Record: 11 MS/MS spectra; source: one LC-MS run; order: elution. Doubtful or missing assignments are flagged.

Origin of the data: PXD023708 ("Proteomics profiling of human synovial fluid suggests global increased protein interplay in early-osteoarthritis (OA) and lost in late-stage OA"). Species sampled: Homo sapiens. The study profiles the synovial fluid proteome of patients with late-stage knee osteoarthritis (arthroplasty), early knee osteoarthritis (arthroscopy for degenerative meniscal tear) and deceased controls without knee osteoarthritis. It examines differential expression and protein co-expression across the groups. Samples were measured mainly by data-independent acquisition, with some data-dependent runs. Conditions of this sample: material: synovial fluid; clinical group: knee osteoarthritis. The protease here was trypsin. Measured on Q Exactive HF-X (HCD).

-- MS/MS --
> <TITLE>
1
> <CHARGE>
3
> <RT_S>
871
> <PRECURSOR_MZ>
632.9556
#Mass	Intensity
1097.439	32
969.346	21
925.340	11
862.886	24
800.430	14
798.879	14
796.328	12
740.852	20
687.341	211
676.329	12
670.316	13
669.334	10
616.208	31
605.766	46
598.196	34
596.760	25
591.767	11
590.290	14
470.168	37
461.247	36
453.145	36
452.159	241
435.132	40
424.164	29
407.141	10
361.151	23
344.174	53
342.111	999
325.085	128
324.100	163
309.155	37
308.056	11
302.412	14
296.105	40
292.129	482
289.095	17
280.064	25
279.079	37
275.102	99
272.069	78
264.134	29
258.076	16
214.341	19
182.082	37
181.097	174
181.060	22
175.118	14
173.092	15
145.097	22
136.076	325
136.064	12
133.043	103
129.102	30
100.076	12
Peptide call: ATEDEGSEQKIPEATNR plus a sodium ion in place of a proton (+21.982 Da), site not determined (prob. 0.40)
Peak identities: 175.118 y1 +R | 461.247 y4 +ATN | 590.290 y5 +E | 687.341 y6 +P | 344.174 y6(2+) | 800.430 y7 +I | 676.329 y12(2+) | 740.852 y13(2+) +E | 862.886 y15(2+) +ED | 173.092 b2 +AT | 969.346 b9 | 1097.439 b10 +K | 605.766 b11(2+) +I | 669.334 y6-H2O | 670.316 y6-NH3 | 596.760 b11-H2O(2+) | 796.328 b15-NH3(2+) | 145.097 a2

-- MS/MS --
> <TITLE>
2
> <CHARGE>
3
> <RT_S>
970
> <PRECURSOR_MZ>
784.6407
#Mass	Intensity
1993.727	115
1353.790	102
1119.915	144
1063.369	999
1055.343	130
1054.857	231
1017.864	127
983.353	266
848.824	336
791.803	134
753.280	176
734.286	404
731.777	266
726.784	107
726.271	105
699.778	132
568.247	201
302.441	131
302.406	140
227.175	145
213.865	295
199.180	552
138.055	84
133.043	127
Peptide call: LLC[Carbamidomethyl]N[Ammonia-loss]GDNDC[Carbamidomethyl]GDQSDEANC[Carbamidomethyl]RR (prob. 0.35)
Peak identities: 568.247 y9(2+) | 734.286 y12(2+) +C[Carbamidomethyl]GD | 791.803 y13(2+) +D | 848.824 y14(2+) +N | 983.353 y17(2+) +N[Ammonia-loss]GD | 1063.369 y18(2+) +C[Carbamidomethyl] | 1119.915 y19(2+) +L | 227.175 b2 +LL | 1054.857 y18-NH3(2+) | 753.280 b7-NH3 | 199.180 a2 | 133.043 imm. C(cam)

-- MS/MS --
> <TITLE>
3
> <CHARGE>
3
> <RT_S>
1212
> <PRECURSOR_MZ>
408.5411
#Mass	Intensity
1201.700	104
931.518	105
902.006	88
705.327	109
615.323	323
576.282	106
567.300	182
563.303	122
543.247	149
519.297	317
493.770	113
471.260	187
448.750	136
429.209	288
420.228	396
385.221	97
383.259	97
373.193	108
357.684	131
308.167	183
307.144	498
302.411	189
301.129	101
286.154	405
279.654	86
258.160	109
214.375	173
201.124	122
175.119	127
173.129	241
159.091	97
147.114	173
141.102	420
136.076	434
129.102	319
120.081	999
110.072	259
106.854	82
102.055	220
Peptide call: K[Carbamidomethyl]ENFEVLC[Carbamidomethyl]K (prob. 0.45); KE[Carbamidomethyl]NFEVLC[Carbamidomethyl]K (prob. 0.15); [Carbamidomethyl]-KENFEVLC[Carbamidomethyl]K (prob. 0.10)
Peak identities for the leading candidate: 147.114 y1 +K | 307.144 y2 +C[Carbamidomethyl] | 420.228 y3 +L | 519.297 y4 +V | 429.209 b3 +K[Carbamidomethyl]EN | 576.282 b4 +F | 705.327 b5 +E | 129.102 y1-H2O | 373.193 internal VLC[Carbamidomethyl] | 102.055 imm. E | 120.081 imm. F

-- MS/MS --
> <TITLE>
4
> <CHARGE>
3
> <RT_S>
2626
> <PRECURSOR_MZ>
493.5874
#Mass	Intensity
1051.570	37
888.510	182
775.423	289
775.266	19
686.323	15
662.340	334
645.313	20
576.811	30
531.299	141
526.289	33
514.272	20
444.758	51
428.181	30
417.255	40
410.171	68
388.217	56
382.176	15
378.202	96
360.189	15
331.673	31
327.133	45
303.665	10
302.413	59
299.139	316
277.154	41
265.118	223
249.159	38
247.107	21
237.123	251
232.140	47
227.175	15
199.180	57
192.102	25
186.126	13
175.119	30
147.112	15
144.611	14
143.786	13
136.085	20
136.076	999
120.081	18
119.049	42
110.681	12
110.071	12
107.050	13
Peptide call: YYTYLIMNK[Carbamidomethyl]GR (prob. 0.90)
Modifications: carbamidomethylation on K9 | Chemical formula: C68H103N17O18S | Matched intensity: 92% | Backbone bonds with an ion: 9 of 10 | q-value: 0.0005 | Source protein: Complement C3 (C3, P01024) | Order taken from the database: none
Peak identities: 175.119 y1 +R | 232.140 y2 +G | 417.255 y3 +K[Carbamidomethyl] | 531.299 y4 +N | 662.340 y5 +M | 331.673 y5(2+) | 775.423 y6 +I | 388.217 y6(2+) | 888.510 y7 +L | 444.758 y7(2+) | 1051.570 y8 +Y | 526.289 y8(2+) | 576.811 y9(2+) +T | 327.133 b2 +YY | 428.181 b3 +T | 514.272 y4-NH3 | 645.313 y5-NH3 | 410.171 b3-H2O | 686.323 b5-H2O | 299.139 a2 | 199.180 internal LI-CO | 227.175 internal LI | 237.123 internal YT-CO | 247.107 internal YT-H2O | 249.159 internal YL-CO | 265.118 internal YT | 277.154 internal YL | 360.189 internal TYL-H2O | 378.202 internal TYL | 136.076 imm. Y

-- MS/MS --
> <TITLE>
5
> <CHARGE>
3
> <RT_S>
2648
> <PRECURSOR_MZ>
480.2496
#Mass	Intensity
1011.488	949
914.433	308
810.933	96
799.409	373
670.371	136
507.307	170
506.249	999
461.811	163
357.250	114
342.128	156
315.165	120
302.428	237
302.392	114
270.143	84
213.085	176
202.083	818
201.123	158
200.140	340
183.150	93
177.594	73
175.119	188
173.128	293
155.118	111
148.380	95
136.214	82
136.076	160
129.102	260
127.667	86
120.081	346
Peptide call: ISNIPDEYFK[Carbamidomethyl]R (prob. 0.75)
Peak identities: 175.119 y1 +R | 507.307 y3 +FK[Carbamidomethyl] | 670.371 y4 +Y | 799.409 y5 +E | 914.433 y6 +D | 1011.488 y7 +P | 506.249 y7(2+) | 201.123 b2 +IS | 315.165 b3 +N | 173.128 a2 | 202.083 internal SN | 213.085 internal PD | 342.128 internal PDE | 120.081 imm. F | 136.076 imm. Y

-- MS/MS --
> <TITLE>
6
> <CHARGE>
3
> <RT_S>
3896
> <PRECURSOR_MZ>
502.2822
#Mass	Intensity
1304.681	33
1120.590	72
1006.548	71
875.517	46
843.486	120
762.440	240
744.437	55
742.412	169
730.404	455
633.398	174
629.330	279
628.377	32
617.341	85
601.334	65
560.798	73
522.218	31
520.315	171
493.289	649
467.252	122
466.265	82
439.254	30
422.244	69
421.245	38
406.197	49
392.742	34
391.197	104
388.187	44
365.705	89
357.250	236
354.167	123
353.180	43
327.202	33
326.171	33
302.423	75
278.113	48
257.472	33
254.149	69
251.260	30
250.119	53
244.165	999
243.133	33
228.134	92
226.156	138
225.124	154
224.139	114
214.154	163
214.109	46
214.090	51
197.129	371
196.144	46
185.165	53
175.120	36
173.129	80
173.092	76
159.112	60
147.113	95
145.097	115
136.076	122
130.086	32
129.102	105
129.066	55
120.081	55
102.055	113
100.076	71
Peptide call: ATVLNYLPK[Carbamidomethyl]C[Carbamidomethyl]IR (prob. 0.70)
Peak identities: 175.120 y1 +R | 730.404 y5 | 365.705 y5(2+) | 843.486 y6 +L | 422.244 y6(2+) | 1006.548 y7 +Y | 1120.590 y8 +N | 560.798 y8(2+) | 617.341 y9(2+) +L | 173.092 b2 +AT | 254.149 b3-H2O | 145.097 a2 | 244.165 a3 | 327.202 internal VLN | 391.197 internal LNY | 136.076 imm. Y

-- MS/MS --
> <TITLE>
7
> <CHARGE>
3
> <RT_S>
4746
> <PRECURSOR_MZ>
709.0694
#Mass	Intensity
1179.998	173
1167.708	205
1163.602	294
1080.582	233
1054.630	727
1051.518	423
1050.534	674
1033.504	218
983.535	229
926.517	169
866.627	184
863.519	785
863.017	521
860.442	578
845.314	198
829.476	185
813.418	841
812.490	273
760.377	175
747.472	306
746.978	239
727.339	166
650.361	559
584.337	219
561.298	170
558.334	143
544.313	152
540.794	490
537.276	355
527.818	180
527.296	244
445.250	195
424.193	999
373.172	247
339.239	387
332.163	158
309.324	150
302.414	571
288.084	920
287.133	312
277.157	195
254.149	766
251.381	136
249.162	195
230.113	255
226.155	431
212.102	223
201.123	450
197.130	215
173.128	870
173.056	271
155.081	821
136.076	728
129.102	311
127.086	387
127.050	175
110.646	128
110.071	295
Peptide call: GDDITMVLILPKPEK[Carbamidomethyl]SLAK (prob. 0.35)
Peak identities: 829.476 y7 | 1054.630 y9 +PK | 527.818 y9(2+) | 1167.708 y10 +L | 746.978 y13(2+) +VLI | 812.490 y14(2+) +M | 863.017 y15(2+) +T | 173.056 b2 +GD | 288.084 b3 +D | 129.102 y1-H2O | 201.123 y2-NH3 | 863.519 y15(2+) isotope

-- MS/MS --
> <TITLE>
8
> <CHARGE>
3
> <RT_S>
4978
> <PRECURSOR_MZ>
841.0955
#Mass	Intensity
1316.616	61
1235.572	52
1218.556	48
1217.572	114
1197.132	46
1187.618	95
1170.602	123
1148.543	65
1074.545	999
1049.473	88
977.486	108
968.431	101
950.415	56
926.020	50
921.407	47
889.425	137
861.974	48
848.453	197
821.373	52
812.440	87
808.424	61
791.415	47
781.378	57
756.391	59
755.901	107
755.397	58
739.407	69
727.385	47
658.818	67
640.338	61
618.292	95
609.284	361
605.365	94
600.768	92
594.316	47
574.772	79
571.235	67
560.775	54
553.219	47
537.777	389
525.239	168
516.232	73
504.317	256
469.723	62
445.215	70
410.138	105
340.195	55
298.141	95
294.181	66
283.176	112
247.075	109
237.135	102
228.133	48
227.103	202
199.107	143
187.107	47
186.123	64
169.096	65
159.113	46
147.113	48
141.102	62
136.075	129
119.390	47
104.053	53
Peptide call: MDYPK[Carbamidomethyl]QTQVSVLPEGGETPLFK (prob. 0.70)
Peak identities: 147.113 y1 +K | 294.181 y2 +F | 504.317 y4 +PL | 605.365 y5 +T | 848.453 y8 +GGE | 977.486 y9 +E | 1074.545 y10 +P | 537.777 y10(2+) | 1187.618 y11 +L | 594.316 y11(2+) | 247.075 b2 +MD | 410.138 b3 +Y | 921.407 b7 | 1049.473 b8 +Q | 525.239 b8(2+) | 1148.543 b9 +V | 574.772 b9(2+) | 1235.572 b10 +S | 618.292 b10(2+) | 1170.602 y11-NH3 | 516.232 b8-H2O(2+) | 1217.572 b10-H2O | 1218.556 b10-NH3 | 609.284 b10-H2O(2+) | 1316.616 b11-H2O | 658.818 b11-H2O(2+) | 159.113 internal VS-CO | 169.096 internal VS-H2O | 187.107 internal VS | 199.107 internal TP | 227.103 internal PE | 228.133 internal QV | 283.176 internal PK[Carbamidomethyl] | 571.235 internal PEGGET | 640.338 internal PK[Carbamidomethyl]QTQ | 739.407 internal PK[Carbamidomethyl]QTQV | 104.053 imm. M | 136.075 imm. Y

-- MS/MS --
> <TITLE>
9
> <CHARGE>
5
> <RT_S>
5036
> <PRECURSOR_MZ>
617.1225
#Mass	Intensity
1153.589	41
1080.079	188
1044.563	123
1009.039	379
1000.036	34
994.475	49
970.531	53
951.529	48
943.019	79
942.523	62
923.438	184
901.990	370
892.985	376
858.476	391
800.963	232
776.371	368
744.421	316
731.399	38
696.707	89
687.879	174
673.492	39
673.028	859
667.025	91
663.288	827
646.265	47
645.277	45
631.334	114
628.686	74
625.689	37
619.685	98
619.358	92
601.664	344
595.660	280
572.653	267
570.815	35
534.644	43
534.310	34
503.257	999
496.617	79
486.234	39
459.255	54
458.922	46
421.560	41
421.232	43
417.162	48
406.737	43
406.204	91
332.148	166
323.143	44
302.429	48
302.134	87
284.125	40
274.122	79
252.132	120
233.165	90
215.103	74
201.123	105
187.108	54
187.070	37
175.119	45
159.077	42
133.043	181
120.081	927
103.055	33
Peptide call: RLEK[Carbamidomethyl]EVGTPHGIILDSVDAAFIC[Carbamidomethyl]PGSSR (prob. 0.55); RLEKE[Carbamidomethyl]VGTPHGIILDSVDAAFIC[Carbamidomethyl]PGSSR (prob. 0.05); RLE[Carbamidomethyl]KEVGTPHGIILDSVDAAFIC[Carbamidomethyl]PGSSR (prob. 0.05)
Peak identities for the leading candidate: 175.119 y1 +R | 406.204 y4 +GSS | 503.257 y5 +P | 252.132 y5(2+) | 663.288 y6 +C[Carbamidomethyl] | 332.148 y6(2+) | 776.371 y7 +I | 923.438 y8 +F | 994.475 y9 +A | 406.737 b6(2+) | 970.531 b8 +GT | 631.334 b11(2+) +PHG | 687.879 b12(2+) +I | 458.922 b12(3+) | 744.421 b13(2+) +I | 496.617 b13(3+) | 800.963 b14(2+) +L | 534.310 b14(3+) | 858.476 b15(2+) +D | 572.653 b15(3+) | 901.990 b16(2+) +S | 601.664 b16(3+) | 951.529 b17(2+) +V | 1009.039 b18(2+) +D | 673.028 b18(3+) | 1044.563 b19(2+) +A | 696.707 b19(3+) | 1080.079 b20(2+) +A | 486.234 y5-NH3 | 645.277 y6-H2O | 646.265 y6-NH3 | 323.143 y6-H2O(2+) | 892.985 b16-H2O(2+) | 942.523 b17-H2O(2+) | 943.019 b17-NH3(2+) | 1000.036 b18-H2O(2+) | 159.077 internal GT | 187.070 internal DA | 187.108 internal SV | 215.103 internal VD | 274.122 internal IC[Carbamidomethyl] | 284.125 internal DSV-H2O | 302.134 internal DSV | 417.162 internal DSVD | 120.081 imm. F | 133.043 imm. C(cam) | 459.255 b12(3+) isotope | 534.644 b14(3+) isotope

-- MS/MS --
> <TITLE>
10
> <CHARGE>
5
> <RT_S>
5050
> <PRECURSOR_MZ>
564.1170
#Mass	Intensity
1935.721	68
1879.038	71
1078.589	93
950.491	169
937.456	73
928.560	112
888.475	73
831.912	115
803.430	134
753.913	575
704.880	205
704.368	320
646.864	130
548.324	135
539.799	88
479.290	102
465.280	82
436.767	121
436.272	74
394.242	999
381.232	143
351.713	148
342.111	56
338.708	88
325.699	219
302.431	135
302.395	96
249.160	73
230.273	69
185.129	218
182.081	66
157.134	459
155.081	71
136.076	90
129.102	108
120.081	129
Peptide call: IYHSHIDAPK[Carbamidomethyl]DIASGLIGPLIIC[Carbamidomethyl]KK (prob. 0.30)
Peak identities: 548.324 y4 | 436.272 y7(2+) +PLI | 928.560 y8 +G | 937.456 b8 | 831.912 b15(2+) | 888.475 b16(2+) +L | 1078.589 b20(2+) | 129.102 y1-H2O | 249.160 a2 | 136.076 imm. Y

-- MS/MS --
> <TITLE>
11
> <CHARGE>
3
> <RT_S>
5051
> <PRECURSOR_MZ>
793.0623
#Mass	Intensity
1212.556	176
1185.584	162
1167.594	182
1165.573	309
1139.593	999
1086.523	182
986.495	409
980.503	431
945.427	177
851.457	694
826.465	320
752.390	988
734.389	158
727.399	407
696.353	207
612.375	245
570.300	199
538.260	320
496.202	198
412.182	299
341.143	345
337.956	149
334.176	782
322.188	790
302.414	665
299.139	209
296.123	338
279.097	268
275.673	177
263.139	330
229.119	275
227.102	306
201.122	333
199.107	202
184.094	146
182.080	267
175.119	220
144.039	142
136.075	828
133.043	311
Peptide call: VVDK[Carbamidomethyl]IDVC[Carbamidomethyl]PENAEVTLTDFR (prob. 0.55); [Carbamidomethyl]-VVDKIDVC[Carbamidomethyl]PENAEVTLTDFR (prob. 0.15)
Peak identities for the leading candidate: 175.119 y1 +R | 322.188 y2 +F | 538.260 y4 +TD | 752.390 y6 +TL | 851.457 y7 +V | 980.503 y8 +E | 1165.573 y10 +NA | 696.353 y12(2+) +PE | 612.375 b5 | 727.399 b6 +D | 826.465 b7 +V | 986.495 b8 +C[Carbamidomethyl] | 734.389 y6-H2O | 341.143 internal PEN | 412.182 internal PENA | 133.043 imm. C(cam)